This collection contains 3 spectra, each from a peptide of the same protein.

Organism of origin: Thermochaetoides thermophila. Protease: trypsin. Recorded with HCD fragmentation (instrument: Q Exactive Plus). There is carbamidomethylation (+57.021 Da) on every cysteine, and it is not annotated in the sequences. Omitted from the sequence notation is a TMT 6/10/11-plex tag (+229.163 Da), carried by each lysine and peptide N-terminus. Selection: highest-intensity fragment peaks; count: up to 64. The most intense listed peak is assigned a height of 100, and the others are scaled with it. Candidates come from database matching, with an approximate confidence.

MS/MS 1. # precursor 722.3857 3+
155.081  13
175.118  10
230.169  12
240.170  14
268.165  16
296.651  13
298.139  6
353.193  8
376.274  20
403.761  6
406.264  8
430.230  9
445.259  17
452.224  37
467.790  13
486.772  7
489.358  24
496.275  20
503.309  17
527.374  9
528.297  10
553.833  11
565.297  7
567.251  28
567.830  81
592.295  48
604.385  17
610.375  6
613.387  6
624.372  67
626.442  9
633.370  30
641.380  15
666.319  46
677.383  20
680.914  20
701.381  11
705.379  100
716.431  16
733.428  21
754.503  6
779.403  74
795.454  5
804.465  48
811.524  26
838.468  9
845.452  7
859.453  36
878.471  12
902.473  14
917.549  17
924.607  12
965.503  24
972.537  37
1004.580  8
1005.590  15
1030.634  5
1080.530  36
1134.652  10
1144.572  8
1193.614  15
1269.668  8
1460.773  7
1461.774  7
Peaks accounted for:
- y(1) +R, 175.118
- y(3) +YN, 452.224
- y(4) +D, 567.251
- y(5) +V, 666.319
- y(6) +L, 779.403
- y(7) +V, 878.471
- y(8) +S, 965.503
- y(9) +D, 1080.530
- y(10) +L, 1193.614
- y(13) +PGL, 1460.773
- b(2) +SQ, 445.259
- b(3) +M(ox), 592.295
- b(4) +I, 705.379
- b(6) +PG, 859.453
- b(7) +L, 972.537
- b(3)-CH4SO, 528.297
- b(4)-CH4SO, 641.380
- b(6)-CH4SO, 795.454
- b(10)-H2O, 1269.668
- a(4), 677.383
- internal PG, 155.081
- internal IPG, 268.165
- internal PGLLD, 496.275
- tag ion, 230.169
- y(13) iso1, 1461.774
Likeliest peptide: SQM(ox)IPGLLDSVLVDYNR, 99%

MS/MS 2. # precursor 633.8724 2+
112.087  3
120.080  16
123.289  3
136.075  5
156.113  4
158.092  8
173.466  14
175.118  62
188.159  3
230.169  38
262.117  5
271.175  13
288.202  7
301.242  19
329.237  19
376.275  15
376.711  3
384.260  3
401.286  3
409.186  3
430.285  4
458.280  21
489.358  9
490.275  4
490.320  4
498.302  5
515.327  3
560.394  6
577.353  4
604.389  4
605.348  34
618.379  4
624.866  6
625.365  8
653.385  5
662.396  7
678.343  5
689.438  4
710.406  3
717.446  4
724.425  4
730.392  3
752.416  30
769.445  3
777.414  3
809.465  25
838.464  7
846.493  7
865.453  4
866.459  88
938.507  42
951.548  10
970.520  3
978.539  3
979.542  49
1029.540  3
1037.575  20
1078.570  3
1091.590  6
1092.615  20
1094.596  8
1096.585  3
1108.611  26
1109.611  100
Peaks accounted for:
- y(1) +R, 175.118
- y(2) +L, 288.202
- y(3) +L, 401.286
- y(4) +N, 515.327
- y(5) +F, 662.396
- y(6) +F, 809.465
- y(7) +E, 938.507
- b(1) +V, 329.237
- b(2) +E, 458.280
- b(3) +F, 605.348
- b(4) +F, 752.416
- b(5) +N, 866.459
- b(6) +L, 979.542
- y(1)-NH3, 158.092
- y(2)-NH3, 271.175
- y(3)-NH3, 384.260
- y(4)-NH3, 498.302
- a(1), 301.242
- a(2), 430.285
- a(3), 577.353
- a(4), 724.425
- a(5), 838.464
- a(6), 951.548
- prec-H2O²⁺, 624.866
- prec-NH3²⁺, 625.365
- internal FN, 262.117
- internal FFN, 409.186
- imm R-NH3, 112.087
- imm F, 120.080
- tag ion, 230.169
Likeliest peptide: VEFFNLLR, 99%

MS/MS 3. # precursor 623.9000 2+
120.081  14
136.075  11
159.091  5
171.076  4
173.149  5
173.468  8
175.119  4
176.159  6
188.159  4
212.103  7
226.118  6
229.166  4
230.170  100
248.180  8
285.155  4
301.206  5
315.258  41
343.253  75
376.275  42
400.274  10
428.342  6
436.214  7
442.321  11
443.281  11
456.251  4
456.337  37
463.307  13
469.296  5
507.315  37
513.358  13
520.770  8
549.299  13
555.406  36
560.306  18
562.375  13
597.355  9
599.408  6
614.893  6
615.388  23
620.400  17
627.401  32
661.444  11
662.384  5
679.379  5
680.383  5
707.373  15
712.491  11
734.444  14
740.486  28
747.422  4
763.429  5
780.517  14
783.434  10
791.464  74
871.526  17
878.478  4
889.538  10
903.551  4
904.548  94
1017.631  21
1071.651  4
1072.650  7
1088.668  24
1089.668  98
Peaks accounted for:
- y(1) +K, 376.275
- y(2) +M, 507.315
- y(3) +I, 620.400
- y(4) +N, 734.444
- y(5) +G, 791.464
- y(6) +I, 904.548
- b(1) +I, 343.253
- b(2) +I, 456.337
- b(3) +G, 513.358
- b(4) +N, 627.401
- b(5) +I, 740.486
- b(6) +M, 871.526
- a(1), 315.258
- a(2), 428.342
- a(4), 599.408
- a(5), 712.491
- prec-H2O²⁺, 614.893
- prec-NH3²⁺, 615.388
- internal IGN, 285.155
- tag ion, 230.170
Likeliest peptide: IIGNIMK, 99%
Probable second peptide in the scan: NVPGWQEAVVVSK, 3+, precursor 624.36. Ions: b(2) 443.281, y(2) 463.307, y(3) 562.375, b(4) 597.355, y(4) 661.444, b(5) 783.434

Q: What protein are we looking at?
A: Exportin-1 C-terminal domain-containing protein (CTHT_0002400, G0RZB7, Chaetomium thermophilum).

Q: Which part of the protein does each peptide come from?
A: IIGNIMK (650-656), SQMIPGLLDSVLVDYNR (737-753), VEFFNLLR (809-816).

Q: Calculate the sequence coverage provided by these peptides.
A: 32 of 1043 residues covered (3%).